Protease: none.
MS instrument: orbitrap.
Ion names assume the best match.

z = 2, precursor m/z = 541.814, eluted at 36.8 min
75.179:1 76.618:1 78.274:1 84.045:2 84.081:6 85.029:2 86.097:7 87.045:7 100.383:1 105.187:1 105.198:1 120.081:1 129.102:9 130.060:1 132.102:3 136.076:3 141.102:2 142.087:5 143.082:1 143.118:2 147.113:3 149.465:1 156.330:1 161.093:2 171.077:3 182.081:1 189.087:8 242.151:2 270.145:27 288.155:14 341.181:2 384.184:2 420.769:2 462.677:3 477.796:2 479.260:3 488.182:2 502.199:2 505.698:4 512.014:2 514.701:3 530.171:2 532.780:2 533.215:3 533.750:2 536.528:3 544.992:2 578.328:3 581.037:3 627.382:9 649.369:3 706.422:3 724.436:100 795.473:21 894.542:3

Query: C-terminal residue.
That is lysine (K).

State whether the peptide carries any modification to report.
No, none.

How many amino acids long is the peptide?
11 residues long.

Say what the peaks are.
  84.045 imm. Q-NH3
  84.081 imm. K-NH3
  129.102 y(1)-H2O
  147.113 y(1)
  161.093 a(2)
  171.077 b(2)-H2O
  189.087 b(2)
  270.145 b(3)-H2O
  288.155 b(3)
  341.181 b(4)-H2O
  479.260 int. PPQGV
  578.328 int. PPQGVV
  627.382 y(6)
  724.436 y(7)
  795.473 y(8)
  894.542 y(9)

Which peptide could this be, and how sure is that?
STVAPPQGVVK (0.99)

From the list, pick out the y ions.
y1, y6, y7, y8 and y9.

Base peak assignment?
Peak m/z 724.436 -> y(7): the last 7 residues (PPQGVVK), charge 1+.

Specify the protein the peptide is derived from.
Zinc finger and BTB domain-containing protein 12 (ZBTB12, Q9Y330), residues 254 to 264.